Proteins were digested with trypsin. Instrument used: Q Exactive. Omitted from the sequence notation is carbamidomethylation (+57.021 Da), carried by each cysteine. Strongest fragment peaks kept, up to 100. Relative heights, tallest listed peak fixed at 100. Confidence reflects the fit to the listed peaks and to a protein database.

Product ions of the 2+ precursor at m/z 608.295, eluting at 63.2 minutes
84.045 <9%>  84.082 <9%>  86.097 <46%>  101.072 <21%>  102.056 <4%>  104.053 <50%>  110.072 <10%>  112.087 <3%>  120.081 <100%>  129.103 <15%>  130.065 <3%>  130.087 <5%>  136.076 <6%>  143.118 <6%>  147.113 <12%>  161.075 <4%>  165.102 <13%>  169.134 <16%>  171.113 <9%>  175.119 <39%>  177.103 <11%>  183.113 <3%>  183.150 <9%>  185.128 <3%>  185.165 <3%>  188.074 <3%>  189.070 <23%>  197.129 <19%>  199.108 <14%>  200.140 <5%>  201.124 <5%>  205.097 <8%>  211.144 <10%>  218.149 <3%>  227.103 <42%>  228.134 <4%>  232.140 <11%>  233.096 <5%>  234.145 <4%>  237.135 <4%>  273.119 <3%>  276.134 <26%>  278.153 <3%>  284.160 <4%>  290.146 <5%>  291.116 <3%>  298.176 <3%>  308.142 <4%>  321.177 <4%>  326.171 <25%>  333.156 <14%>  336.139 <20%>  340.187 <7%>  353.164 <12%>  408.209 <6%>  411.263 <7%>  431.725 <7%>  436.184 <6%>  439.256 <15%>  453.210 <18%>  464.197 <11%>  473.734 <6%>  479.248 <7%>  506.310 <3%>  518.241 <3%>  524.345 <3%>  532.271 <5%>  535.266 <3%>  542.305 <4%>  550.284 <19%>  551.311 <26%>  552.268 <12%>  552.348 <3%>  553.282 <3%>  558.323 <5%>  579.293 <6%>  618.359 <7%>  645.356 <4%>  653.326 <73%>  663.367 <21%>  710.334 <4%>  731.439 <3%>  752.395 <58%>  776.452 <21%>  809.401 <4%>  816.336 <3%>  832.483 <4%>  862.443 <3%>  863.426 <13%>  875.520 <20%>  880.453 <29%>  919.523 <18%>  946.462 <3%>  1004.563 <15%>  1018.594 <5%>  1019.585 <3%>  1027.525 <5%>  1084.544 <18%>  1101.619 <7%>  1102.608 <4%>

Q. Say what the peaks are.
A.
ion	m/z
immonium Q-NH3	84.045
immonium Q	101.072
immonium M	104.053
immonium R-NH3	112.087
immonium F	120.081
immonium Y	136.076
a(2)	161.075
y(1)	175.119
int. GF-CO	177.103
int. VT-H2O	183.113
b(2)	189.070
int. QV-CO	200.140
int. VT	201.124
int. GF	205.097
int. QV	228.134
y(2)-NH3	273.119
int. FQ	276.134
y(2)	290.146
a(3)	308.142
int. GFQ	333.156
b(3)	336.139
y(7)-H2O^2	431.725
y(3)-NH3	436.184
y(3)	453.210
b(4)	464.197
y(5)	653.326
y(6)	752.395
y(7)-H2O	862.443
y(7)-NH3	863.426
y(7)	880.453
y(8)	1027.525
y(9)	1084.544

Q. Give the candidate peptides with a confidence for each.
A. {"MGFQVTVYDR": "99%"}

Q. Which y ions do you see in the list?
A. y1, y2, y3, y5, y6, y7, y8 and y9.

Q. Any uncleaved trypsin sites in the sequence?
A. Missed cleavages: none.

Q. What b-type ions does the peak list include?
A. b2, b3 and b4.